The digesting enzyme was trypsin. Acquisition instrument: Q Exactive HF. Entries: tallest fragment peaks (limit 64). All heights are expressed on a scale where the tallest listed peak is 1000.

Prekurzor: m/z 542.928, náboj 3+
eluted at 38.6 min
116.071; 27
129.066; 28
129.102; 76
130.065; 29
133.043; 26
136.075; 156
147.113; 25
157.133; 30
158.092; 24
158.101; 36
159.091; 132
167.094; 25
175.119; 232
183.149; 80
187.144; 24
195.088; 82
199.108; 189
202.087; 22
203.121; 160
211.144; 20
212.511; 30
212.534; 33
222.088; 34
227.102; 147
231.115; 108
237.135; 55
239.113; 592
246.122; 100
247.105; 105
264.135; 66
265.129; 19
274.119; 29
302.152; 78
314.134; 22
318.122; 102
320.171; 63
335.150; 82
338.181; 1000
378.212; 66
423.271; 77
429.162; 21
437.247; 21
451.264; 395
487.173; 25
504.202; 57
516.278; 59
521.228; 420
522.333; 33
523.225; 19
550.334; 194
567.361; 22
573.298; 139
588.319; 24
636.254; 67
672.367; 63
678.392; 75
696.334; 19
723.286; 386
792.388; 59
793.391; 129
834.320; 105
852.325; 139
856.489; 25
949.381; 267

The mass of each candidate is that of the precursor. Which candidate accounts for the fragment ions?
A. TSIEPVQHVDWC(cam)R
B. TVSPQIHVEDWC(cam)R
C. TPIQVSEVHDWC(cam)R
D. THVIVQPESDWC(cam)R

Answer: D
Count of matched b and y ions: 4 for A, 4 for B, 5 for C and 12 for D.

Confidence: confident, 99%
Peak assignments:
m/z 133.04: Imm-C(cam)
m/z 158.09: y1-NH3
m/z 159.09: Imm-W
m/z 175.12: y1
m/z 199.11: int. PE-CO
m/z 227.10: int. PE
m/z 237.14: int. HV
m/z 239.11: b2
m/z 314.13: int. PES
m/z 318.12: y2-NH3
m/z 320.17: b3-H2O
m/z 335.15: y2
m/z 338.18: b3
m/z 423.27: a4
m/z 429.16: int. PESD
m/z 451.26: b4
m/z 504.20: y3-NH3
m/z 521.23: y3
m/z 550.33: b5
m/z 636.25: y4
m/z 678.39: b6
m/z 723.29: y5
m/z 834.32: y6-H2O
m/z 852.33: y6
m/z 949.38: y7